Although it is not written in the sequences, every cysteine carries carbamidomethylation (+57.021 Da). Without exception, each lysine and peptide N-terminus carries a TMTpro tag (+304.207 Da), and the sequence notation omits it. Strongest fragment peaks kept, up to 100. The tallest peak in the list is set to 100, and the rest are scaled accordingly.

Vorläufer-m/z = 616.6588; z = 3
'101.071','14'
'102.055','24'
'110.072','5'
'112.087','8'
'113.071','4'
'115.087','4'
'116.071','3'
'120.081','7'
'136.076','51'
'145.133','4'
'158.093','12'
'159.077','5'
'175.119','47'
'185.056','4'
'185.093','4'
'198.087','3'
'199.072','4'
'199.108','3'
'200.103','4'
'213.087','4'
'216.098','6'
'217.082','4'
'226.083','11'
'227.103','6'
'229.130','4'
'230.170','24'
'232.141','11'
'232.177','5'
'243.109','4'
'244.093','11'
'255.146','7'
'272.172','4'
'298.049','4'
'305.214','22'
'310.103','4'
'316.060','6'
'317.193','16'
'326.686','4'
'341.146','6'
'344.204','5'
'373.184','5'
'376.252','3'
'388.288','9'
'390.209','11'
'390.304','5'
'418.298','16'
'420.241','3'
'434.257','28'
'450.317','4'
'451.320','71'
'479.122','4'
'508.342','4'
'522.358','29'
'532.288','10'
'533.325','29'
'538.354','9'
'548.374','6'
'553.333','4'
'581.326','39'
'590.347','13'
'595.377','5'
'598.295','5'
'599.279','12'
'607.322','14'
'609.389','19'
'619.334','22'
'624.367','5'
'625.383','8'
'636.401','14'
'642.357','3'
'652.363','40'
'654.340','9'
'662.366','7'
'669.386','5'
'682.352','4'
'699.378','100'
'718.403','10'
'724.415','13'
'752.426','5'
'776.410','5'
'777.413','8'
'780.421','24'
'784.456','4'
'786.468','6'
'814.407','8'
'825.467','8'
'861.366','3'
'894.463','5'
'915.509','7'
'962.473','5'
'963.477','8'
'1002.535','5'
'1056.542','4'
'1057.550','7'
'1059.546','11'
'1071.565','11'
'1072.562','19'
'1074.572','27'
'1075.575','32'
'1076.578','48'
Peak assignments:
451.320	y1 +K
522.358	y2 +A
609.389	y3 +S
724.415	y4 +D
825.467	y5 +T
434.257	b1 +E
581.326	b2 +F
652.363	b3 +A
780.421	b4 +Q
894.463	b5 +N
553.333	a2
624.367	a3
752.426	a4
101.071	immonium Q
102.055	immonium E
120.081	immonium F
305.214	intact tag
Best match: EFAQNETDSAK
Probability: 0.99
Elemental formula: C67[13C]14H128N16[15N]4O28 | Calculated monoisotopic mass: 1846.9558 Da | Bonds covered: 10 of 10 | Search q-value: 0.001 | Measured neutral mass: 1846.955 Da
Looks chimeric with: LDGPVEAAR [z=2] - y1 175.119, y3 317.193, b2 533.325, b3 590.347, y6 642.357, y7 699.378, b5 786.468, y8 814.407, b6 915.509

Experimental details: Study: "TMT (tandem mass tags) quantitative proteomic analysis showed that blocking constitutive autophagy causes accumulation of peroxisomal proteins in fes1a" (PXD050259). The biological material was derived from Arabidopsis thaliana. Sample details: material: seedlings; medium: MS solid medium. The digesting enzyme was trypsin. Measured on Q Exactive HF (HCD).